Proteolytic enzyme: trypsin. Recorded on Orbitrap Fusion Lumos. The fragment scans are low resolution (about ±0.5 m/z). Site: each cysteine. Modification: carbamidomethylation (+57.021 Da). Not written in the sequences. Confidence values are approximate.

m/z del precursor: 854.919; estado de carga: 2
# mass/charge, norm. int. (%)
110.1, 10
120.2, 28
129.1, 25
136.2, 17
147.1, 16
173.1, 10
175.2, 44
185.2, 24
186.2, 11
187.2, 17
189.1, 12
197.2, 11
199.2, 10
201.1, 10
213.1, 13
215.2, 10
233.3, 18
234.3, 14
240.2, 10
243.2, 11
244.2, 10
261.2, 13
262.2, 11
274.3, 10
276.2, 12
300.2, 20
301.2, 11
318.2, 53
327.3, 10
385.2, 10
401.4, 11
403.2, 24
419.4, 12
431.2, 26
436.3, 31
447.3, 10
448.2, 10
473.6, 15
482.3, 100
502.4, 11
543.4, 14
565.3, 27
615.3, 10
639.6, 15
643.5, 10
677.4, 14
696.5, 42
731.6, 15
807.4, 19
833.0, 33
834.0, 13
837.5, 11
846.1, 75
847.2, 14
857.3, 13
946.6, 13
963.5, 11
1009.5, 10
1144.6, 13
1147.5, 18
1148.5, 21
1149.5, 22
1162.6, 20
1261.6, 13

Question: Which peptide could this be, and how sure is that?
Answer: MGEIVTDRLEENFR, probability 0.99

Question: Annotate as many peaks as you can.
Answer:
y1 175.2
y3 436.3
y4 565.3
y6 807.4
y7 963.5
y7^2 482.3
y11^2 696.5
b2 189.1
b3 318.2
b4 431.2
b10 1144.6
y7-17 946.6
y9-17 1162.6
b3-18 300.2
a4 403.2
a5 502.4
p-18^2 846.1
immonium F 120.2